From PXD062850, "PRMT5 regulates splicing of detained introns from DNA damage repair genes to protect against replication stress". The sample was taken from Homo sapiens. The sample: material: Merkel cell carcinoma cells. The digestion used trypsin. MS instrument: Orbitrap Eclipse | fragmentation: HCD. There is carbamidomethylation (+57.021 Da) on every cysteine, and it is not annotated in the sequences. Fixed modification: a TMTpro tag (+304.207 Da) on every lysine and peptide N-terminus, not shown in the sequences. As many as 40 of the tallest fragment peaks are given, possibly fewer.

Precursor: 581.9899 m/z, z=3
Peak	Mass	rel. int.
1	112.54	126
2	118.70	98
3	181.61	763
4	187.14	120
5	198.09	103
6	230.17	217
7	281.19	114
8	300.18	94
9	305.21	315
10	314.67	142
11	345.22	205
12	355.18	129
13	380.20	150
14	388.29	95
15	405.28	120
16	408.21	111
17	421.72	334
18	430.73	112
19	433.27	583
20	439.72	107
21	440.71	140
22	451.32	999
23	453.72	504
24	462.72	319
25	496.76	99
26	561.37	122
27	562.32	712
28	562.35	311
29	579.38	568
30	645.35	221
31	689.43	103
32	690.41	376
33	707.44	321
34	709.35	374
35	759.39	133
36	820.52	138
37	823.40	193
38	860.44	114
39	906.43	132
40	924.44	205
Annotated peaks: y1 +K = 451.32, y2 +Q = 579.38, y3 +Q = 707.44, y4 +L = 820.52, b1 +Q = 433.27, b2 +E = 562.32, b3 +M(+15.99) = 709.35, b4 +N = 823.40, b5 +T = 924.44, y2-18 = 561.37, y2-17 = 562.35, y3-18 = 689.43, y3-17 = 690.41, b3-64 = 645.35, b4-64 = 759.39, b5-64 = 860.44, b5-18 = 906.43, a1 = 405.28, intact tag = 305.21
Candidate peptides:
1. QEM(+15.99)NTLQQK (99%)
Modifications: oxidation on M3 | Formula: C61[13C]14H128N16[15N]4O24S | Monoisotopic mass: 1742.9482 Da | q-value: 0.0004 | Species: Homo sapiens